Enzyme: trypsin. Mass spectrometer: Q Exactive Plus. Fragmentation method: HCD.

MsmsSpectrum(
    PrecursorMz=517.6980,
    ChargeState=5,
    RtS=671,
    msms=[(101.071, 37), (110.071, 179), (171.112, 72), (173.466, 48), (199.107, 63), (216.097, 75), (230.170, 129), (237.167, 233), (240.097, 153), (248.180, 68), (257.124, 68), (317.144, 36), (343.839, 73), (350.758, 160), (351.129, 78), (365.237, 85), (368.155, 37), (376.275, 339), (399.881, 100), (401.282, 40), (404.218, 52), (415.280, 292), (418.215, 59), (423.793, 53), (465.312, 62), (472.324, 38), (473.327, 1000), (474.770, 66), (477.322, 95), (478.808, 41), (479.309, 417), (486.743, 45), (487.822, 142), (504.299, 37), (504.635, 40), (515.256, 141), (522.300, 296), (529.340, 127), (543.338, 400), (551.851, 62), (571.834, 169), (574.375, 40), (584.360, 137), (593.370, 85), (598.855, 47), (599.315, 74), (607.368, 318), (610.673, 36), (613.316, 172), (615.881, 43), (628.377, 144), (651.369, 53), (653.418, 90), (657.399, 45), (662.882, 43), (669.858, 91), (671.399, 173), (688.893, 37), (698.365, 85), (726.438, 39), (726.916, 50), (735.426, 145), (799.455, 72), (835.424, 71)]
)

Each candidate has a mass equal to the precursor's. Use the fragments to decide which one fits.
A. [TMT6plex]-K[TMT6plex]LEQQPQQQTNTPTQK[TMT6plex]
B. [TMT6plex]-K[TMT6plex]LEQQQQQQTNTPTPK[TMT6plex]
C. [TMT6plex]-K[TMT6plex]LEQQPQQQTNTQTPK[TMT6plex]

The answer is B, [TMT6plex]-K[TMT6plex]LEQQQQQQTNTPTPK[TMT6plex]. Matches among the b and y ions: 5 for A, 12 for B and 8 for C.

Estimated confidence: 99%
Peak assignments: 101.071 (imm(Q)); 171.112 (int(TP-CO)); 199.107 (int(TP)); 216.097 (int(TN)); 230.170 (intact tag); 237.167 (y(2)^2); 257.124 (int(QQ)); 317.144 (int(TNT)); 350.758 (b(2)^2); 376.275 (y(1)); 415.280 (b(3)^2); 473.327 (y(2)); 479.309 (b(4)^2); 543.338 (b(5)^2); 574.375 (y(3)); 598.855 (b(6)-NH3^2); 607.368 (b(6)^2); 653.418 (y(4)-H2O); 662.882 (b(7)-NH3^2); 671.399 (b(7)^2); 726.916 (b(8)-NH3^2); 735.426 (b(8)^2); 799.455 (b(9)^2)